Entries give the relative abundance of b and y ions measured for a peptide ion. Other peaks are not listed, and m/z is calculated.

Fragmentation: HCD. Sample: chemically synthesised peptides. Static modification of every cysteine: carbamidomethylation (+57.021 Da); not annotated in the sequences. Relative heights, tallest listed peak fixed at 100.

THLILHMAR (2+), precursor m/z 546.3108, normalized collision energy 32
175.119 10 y(1)
239.114 92 b(2)
246.156 3 y(2)
314.173 1 y(5)(2+)
352.198 52 b(3)
358.216 1 b(6)(2+)
377.197 6 y(3)
427.257 4 y(7)(2+)
459.255 1 b(8)(2+)
465.282 9 b(4)
495.787 23 y(8)(2+)
514.255 23 y(4)
578.366 4 b(5)
627.340 40 y(5)
715.425 2 b(6)
740.424 67 y(6)
846.465 1 b(7)
853.508 100 y(7)

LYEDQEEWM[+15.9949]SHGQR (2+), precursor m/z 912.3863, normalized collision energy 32
175.119 37 y(1)
277.155 80 b(2)
303.178 17 y(2)
360.199 100 y(3)
406.197 15 b(3)
459.206 2 y(7)(2+)
497.258 55 y(4)
521.224 19 b(4)
584.290 92 y(5)
588.249 3 y(9)(2+)
649.283 10 b(5)
652.278 9 y(10)(2+)
709.791 19 y(11)(2+)
731.325 39 y(6)
761.301 5 b(12)(2+)
774.313 23 y(12)(2+)
778.325 10 b(6)
855.844 15 y(13)(2+)
907.368 9 b(7)
917.405 48 y(7)
1046.447 40 y(8)
1093.447 10 b(8)
1175.490 31 y(9)
1303.548 12 y(10)
1418.575 15 y(11)
1547.618 13 y(12)

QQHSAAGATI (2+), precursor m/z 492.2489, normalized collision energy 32
132.102 67 y(1)
233.150 100 y(2)
257.124 6 b(2)
312.148 2 b(6)(2+)
340.659 16 b(7)(2+)
376.178 19 b(8)(2+)
394.183 15 b(3)
481.215 7 b(4)
552.253 15 b(5)
623.290 28 b(6)
680.311 44 b(7)
751.348 75 b(8)
852.396 16 b(9)

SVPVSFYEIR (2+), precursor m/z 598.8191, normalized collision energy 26
175.119 1 y(1)
187.108 4 b(2)
284.160 2 b(3)
288.203 2 y(2)
383.229 1 b(4)
407.708 1 y(6)(2+)
417.246 1 y(3)
457.243 1 y(7)(2+)
470.261 1 b(5)
505.769 100 y(8)(2+)
555.303 1 y(9)(2+)
580.309 2 y(4)
727.377 3 y(5)
814.409 22 y(6)
913.478 4 y(7)
1010.531 15 y(8)

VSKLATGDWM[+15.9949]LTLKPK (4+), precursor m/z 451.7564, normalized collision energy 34
147.113 20 y(1)
187.108 6 b(2)
244.166 100 y(2)
250.166 1 b(5)(2+)
293.700 4 y(5)(2+)
315.203 2 b(3)
344.869 1 y(8)(3+)
350.242 2 y(6)(2+)
372.261 30 y(3)
386.714 2 b(8)(2+)
423.760 5 y(7)(2+)
428.287 4 b(4)
479.753 2 b(9)(2+)
485.345 20 y(4)
499.324 6 b(5)
516.799 11 y(8)(2+)
539.973 1 y(14)(3+)
568.983 1 y(15)(3+)
574.313 4 y(9)(2+)
586.392 47 y(5)
600.372 2 b(6)
602.823 12 y(10)(2+)
653.347 12 y(11)(2+)
688.866 9 y(12)(2+)
699.476 39 y(6)
745.408 6 y(13)(2+)
772.420 8 b(8)
846.512 10 y(7)
958.499 2 b(9)
1032.591 3 y(8)
1204.639 2 y(10)
1305.687 2 y(11)

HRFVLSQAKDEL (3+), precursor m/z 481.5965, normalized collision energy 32
132.102 38 y(1)
147.587 7 b(2)(2+)
221.121 24 b(3)(2+)
270.656 63 b(4)(2+)
294.167 12 b(2)
327.198 62 b(5)(2+)
370.714 29 b(6)(2+)
434.743 24 b(7)(2+)
441.236 15 b(3)
470.262 42 b(8)(2+)
504.266 29 y(4)
534.309 10 b(9)(2+)
540.304 100 b(4)
575.304 51 y(5)
575.311 51 y(10)(2+)
591.823 34 b(10)(2+)
653.388 47 b(5)
656.344 30 b(11)(2+)
703.362 14 y(6)
740.420 20 b(6)
790.394 37 y(7)
868.479 12 b(7)
939.516 15 b(8)